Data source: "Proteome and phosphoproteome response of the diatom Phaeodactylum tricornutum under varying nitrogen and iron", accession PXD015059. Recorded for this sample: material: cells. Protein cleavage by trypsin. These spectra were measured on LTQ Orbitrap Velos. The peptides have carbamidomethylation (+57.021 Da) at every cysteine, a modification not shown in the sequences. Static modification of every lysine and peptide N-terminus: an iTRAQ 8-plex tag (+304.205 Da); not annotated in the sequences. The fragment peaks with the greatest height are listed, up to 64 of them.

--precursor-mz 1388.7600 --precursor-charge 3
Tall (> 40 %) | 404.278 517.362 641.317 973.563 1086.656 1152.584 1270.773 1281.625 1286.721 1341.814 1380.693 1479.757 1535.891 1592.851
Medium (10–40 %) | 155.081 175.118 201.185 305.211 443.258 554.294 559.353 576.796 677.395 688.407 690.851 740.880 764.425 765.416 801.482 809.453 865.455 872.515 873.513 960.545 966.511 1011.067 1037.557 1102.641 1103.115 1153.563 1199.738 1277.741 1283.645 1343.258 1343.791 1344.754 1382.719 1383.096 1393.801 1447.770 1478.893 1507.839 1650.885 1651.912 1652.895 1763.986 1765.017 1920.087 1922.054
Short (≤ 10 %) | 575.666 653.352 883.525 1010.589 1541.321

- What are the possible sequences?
  VICSTTADEVVLPGLTGQVGVLDGHAALITALETGLLR
Match probability: 99%

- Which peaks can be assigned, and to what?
  int. PG 155.08
y1 175.12
intact tag 305.21
b1 404.28
b2 517.36
int. PGLTGQ 554.29
y5 559.35
b3 677.40
y6 688.41
b4 764.43
y7 801.48
y8 872.52
y19^2 960.55
b6 966.51
y9 973.56
b7 1037.56
y10 1086.66
b8 1152.58
y11 1199.74
y12 1270.77
b9 1281.63
y26^2 1286.72
y13 1341.81
y27^2 1343.26
b10 1380.69
precursor-17^3 1383.10
b26^2 1447.77
b11 1479.76
y15 1535.89
b12 1592.85
y16 1650.89
y17 1763.99
y19 1920.09